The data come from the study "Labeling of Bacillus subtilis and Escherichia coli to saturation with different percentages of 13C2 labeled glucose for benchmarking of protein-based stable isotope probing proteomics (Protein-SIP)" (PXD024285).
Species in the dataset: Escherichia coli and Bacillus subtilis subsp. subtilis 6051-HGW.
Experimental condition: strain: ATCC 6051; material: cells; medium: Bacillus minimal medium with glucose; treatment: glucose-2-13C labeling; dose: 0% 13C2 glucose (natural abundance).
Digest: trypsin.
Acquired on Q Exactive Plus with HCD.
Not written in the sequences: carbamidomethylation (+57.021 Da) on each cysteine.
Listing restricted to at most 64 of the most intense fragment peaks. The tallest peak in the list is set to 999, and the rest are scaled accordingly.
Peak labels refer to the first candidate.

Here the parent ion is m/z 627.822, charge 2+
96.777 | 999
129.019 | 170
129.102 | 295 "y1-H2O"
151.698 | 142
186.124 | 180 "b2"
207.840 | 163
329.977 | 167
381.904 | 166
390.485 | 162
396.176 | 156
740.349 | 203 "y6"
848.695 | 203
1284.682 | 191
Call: GKELSPEYGFK 0.60